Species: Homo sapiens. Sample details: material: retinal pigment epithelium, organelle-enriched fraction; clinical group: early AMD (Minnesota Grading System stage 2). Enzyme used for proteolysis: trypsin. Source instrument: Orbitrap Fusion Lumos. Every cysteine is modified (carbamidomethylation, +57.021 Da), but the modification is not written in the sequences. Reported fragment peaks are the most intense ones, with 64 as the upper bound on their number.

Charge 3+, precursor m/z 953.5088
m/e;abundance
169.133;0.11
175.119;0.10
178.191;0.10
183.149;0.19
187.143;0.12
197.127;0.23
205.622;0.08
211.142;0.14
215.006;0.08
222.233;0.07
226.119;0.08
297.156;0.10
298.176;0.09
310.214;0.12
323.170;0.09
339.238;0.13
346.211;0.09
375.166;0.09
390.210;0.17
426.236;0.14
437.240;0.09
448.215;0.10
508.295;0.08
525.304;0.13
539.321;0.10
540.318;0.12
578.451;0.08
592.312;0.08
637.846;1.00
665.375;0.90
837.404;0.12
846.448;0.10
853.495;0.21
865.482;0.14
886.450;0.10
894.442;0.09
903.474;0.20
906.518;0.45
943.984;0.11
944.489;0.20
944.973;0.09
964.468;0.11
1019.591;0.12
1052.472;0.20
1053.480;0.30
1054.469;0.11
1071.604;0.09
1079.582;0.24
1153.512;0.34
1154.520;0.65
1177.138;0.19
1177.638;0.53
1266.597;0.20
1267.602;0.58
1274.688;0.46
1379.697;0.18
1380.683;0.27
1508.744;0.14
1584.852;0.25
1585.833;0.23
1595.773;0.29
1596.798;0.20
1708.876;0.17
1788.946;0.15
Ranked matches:
- GSTFLPEPLKPQAAFPPQSSLPPPAQR (strong, 90%)
Monoisotopic mass: 2857.5127 Da
Precursor mass error: -2.8 ppm
Explained intensity: 34%
Backbone bonds with an ion: 8 of 26
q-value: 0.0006
Species: Homo sapiens
Precursor neutral mass: 2857.505 Da
Residues the ladder does not order: G1-L5, P6-K10, Q12-F15, P17-S19, S20-L21, P22-Q26
Peak labels:
mz,ion
637.85,y12 2+
665.38,y6
1177.64,y11
1274.69,y12
1584.85,b15
1177.14,y22 2+
1788.95,y17
865.48,y8
339.24,int PLK
297.16,int PQA
175.12,y1
846.45,y16 2+
437.24,int LPEP
375.17,b4-H2O
298.18,int SLP
323.17,int PPQ
Probably mixed in: VPLSQLLTSEDMTVSQR/2 at m/z 952.49, with b2 197.13, b3 310.21, y3 390.21, b5 525.30, y9 1052.47, y10 1153.51, y11 1266.60